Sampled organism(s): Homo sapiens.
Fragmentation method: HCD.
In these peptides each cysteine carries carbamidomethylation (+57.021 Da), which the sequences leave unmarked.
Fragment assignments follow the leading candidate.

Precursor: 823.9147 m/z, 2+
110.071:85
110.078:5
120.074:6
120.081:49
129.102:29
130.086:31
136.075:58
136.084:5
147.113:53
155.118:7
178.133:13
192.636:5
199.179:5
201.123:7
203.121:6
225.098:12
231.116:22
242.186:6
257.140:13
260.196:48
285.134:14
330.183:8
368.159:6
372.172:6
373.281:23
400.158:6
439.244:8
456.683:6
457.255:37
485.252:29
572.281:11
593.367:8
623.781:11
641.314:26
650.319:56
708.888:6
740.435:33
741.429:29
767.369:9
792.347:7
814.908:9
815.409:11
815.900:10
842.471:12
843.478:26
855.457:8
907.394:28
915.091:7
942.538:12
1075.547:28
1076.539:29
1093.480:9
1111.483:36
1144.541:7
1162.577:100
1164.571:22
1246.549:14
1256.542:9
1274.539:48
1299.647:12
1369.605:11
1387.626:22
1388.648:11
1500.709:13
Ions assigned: y1 +K (147.11) | y2 +I (260.20) | y3 +L (373.28) | y5 +GY (593.37) | y6 +F (740.44) | y7 +D (855.46) | y9 +GY (1075.55) | y10 +S (1162.58) | y11 +H (1299.65) | y11²⁺ (650.32) | y13²⁺ +SF (767.37) | b2 +LS (201.12) | b4 +FH (485.25) | b5 +S (572.28) | b8 +GYD (907.39) | b10 +FG (1111.48) | b11 +Y (1274.54) | b12 +L (1387.63) | b13 +I (1500.71) | y1-H2O (129.10) | y1-NH3 (130.09) | y2-H2O (242.19) | y11-H2O²⁺ (641.31) | b3-H2O (330.18) | b10-H2O (1093.48) | b11-H2O (1256.54) | b12-H2O (1369.61) | a4 (457.26) | a11 (1246.55) | parent-H2O²⁺ (814.91) | parent-NH3²⁺ (815.41) | internal HS (225.10) | internal FH-CO (257.14) | internal FH (285.13) | internal FGY (368.16) | Imm-H (110.07) | Imm-F (120.08) | Imm-Y (136.08)
Putative peptide: LSFHSGYDFGYLIK, 99%
Modifications: none; Formula: C80H111N17O21; Calculated monoisotopic mass: 1645.8140 Da; Precursor error: +0.5 ppm; Explained intensity: 78%; Bond coverage: 12 of 13; Protein match: CCR4-NOT transcription complex subunit 7 (CNOT7, Q9UIV1); Protein positions: 154-167; Organism: Homo sapiens; Order not fixed by the main ion series: G6-Y7